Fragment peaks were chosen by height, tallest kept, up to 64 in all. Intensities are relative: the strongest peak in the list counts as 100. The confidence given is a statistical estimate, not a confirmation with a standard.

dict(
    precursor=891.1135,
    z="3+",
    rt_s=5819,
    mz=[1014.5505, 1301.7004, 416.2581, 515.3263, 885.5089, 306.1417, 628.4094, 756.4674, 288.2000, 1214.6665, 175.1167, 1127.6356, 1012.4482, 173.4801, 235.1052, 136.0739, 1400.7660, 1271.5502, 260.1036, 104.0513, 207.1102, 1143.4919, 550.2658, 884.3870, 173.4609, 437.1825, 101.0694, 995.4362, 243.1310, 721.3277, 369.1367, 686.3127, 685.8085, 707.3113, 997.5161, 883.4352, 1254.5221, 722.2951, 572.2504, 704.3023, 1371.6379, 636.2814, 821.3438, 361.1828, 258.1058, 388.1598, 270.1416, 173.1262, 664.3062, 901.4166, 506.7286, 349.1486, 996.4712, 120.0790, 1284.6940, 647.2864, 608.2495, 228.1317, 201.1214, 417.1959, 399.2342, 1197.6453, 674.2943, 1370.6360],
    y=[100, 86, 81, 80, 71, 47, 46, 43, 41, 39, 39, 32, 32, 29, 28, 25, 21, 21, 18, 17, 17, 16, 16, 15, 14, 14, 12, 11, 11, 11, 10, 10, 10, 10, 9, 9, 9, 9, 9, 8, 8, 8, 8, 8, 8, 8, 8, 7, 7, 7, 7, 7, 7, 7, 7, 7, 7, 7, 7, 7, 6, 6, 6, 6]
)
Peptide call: YAAMLNGYQMQVSSLEEQLVQLR
Match confidence: almost certain, 99%
Formula: C116H187N31O37S2
Calculated mass: 2670.3146 Da
Precursor mass error: +1.5 ppm
Share of listed intensity explained: 83%
Protein match: Type I cytoskeletal 13-like protein (ROHU_035635, A0A498LA53)
Organism: Labeo rohita
Neutral mass: 2670.319 Da
Stretches of unproven order: Y1-A2
What each peak is: 175.1167 -> y1 +R, 288.2000 -> y2 +L, 416.2581 -> y3 +Q, 515.3263 -> y4 +V, 628.4094 -> y5 +L, 756.4674 -> y6 +Q, 885.5089 -> y7 +E, 1014.5505 -> y8 +E, 1127.6356 -> y9 +L, 1214.6665 -> y10 +S, 1301.7004 -> y11 +S, 1400.7660 -> y12 +V, 235.1052 -> b2 +YA, 306.1417 -> b3 +A, 437.1825 -> b4 +M, 550.2658 -> b5 +L, 664.3062 -> b6 +N, 721.3277 -> b7 +G, 884.3870 -> b8 +Y, 1012.4482 -> b9 +Q, 1143.4919 -> b10 +M, 1271.5502 -> b11 +Q, 399.2342 -> y3-NH3, 997.5161 -> y8-NH3, 1197.6453 -> y10-NH3, 647.2864 -> b6-NH3, 704.3023 -> b7-NH3, 1254.5221 -> b11-NH3, 207.1102 -> a2, 173.1262 -> internal SL-CO, 201.1214 -> internal SL, 228.1317 -> internal LN, 243.1310 -> internal LE, 258.1058 -> internal EQ, 260.1036 -> internal QM, 349.1486 -> internal GYQ, 388.1598 -> internal QMQ, 417.1959 -> internal SSLE, 101.0694 -> Imm-Q, 104.0513 -> Imm-M, 136.0739 -> Imm-Y

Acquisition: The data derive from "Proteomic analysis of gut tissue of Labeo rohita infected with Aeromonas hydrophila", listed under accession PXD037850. Sample: Labeo rohita. Sample details: material: intestine tissue; treatment: vehicle (PBS injection); time: 48 hours post infection. Digestion of the proteins employed trypsin. MS instrument: Orbitrap Fusion | fragmentation: HCD.